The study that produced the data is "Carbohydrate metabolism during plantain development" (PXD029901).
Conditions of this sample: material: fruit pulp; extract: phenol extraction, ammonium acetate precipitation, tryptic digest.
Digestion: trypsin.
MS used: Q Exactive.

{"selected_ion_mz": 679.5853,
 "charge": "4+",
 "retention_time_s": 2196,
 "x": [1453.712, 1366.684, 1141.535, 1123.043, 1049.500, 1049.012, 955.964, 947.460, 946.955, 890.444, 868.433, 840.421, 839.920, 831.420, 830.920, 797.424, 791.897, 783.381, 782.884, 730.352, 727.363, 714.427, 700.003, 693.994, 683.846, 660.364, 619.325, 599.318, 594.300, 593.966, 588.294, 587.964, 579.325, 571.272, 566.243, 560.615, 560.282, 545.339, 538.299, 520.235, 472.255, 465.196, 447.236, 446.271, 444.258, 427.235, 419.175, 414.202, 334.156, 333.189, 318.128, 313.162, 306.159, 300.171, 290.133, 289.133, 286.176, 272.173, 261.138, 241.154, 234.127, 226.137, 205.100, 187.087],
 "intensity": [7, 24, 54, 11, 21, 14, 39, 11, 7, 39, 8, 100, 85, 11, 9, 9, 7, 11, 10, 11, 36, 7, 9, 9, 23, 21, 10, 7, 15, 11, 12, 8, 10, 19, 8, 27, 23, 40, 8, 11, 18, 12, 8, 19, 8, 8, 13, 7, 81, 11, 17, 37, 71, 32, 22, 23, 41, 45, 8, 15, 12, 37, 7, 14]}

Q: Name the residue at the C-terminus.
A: Arginine (R).

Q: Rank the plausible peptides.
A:
1. TALWFWMTPQSPKPSC(+57.02)HDVITGR (confident, 99%)

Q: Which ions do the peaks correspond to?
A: 272.173 (LW-CO internal), 286.176 (b3), 290.133 (WM-CO internal), 300.171 (LW internal), 306.159 (WF-CO internal), 318.128 (WM internal), 333.189 (y3), 334.156 (WF internal), 419.175 (WMT internal), 444.258 (a4), 446.271 (y4), 447.236 (LWF internal), 465.196 (FWM internal), 472.255 (b4), 520.235 (WFW internal), 538.299 (PQSPK internal), 545.339 (y5), 560.282 (y15+++), 560.615 (y15+++ iso1), 566.243 (FWMT internal), 571.272 (y10++), 593.966 (y16+++), 594.300 (y16+++ iso1), 619.325 (b5), 660.364 (y6), 683.846 (y12++), 727.363 (y13++), 782.884 (y14-NH3++), 783.381 (y14-NH3++ iso1), 797.424 (y7), 830.920 (y15-H2O++), 831.420 (y15-H2O++ iso1), 839.920 (y15++), 840.421 (y15++ iso1), 890.444 (y16++), 946.955 (y17-H2O++), 947.460 (y17-NH3++), 955.964 (y17++), 1049.012 (y18++), 1141.535 (y10), 1366.684 (y12), 1453.712 (y13)